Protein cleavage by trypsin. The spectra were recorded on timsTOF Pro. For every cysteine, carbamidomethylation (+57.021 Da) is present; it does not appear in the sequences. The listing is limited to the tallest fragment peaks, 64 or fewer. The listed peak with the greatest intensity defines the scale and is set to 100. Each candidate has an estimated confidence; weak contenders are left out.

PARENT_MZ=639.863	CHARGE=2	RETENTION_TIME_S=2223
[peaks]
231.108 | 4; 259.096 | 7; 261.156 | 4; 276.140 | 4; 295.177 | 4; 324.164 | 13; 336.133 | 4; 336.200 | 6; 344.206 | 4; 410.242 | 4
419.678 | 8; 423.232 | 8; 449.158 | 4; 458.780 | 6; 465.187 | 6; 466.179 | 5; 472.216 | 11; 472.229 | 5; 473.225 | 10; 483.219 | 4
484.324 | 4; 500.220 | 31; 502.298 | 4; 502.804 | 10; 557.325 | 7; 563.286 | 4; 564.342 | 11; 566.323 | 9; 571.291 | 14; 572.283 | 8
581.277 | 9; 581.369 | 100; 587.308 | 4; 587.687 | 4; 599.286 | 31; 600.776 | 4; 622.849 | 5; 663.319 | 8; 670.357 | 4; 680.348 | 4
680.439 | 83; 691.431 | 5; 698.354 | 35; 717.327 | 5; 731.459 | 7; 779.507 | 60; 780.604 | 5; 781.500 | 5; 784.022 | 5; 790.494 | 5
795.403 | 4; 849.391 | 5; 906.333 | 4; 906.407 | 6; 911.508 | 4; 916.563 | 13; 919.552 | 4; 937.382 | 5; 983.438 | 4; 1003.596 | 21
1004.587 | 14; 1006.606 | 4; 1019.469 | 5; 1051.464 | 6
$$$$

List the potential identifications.
FQSHVVPPVLR (0.99)

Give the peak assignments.
SHV internal 324.164 | HVV internal 336.200 | SHVV internal 423.232 | y8²⁺ 458.780 | y4 484.324 | b4 500.220 | y9²⁺ 502.298 | y10-H2O²⁺ 557.325 | y5-NH3 564.342 | y10²⁺ 566.323 | a5 571.291 | b5-H2O 581.277 | y5 581.369 | b5 599.286 | a6 670.357 | b6-H2O 680.348 | y6 680.439 | b6 698.354 | y7 779.507 | b7 795.403 | y8 916.563 | y9 1003.596

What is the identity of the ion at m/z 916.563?
It is y8 at m/z 916.563: the last 8 residues (HVVPPVLR), charge 1+.

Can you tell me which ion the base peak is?
The peak at m/z 581.369 is the ion y5, which here means the last 5 residues (PPVLR), charge 1+.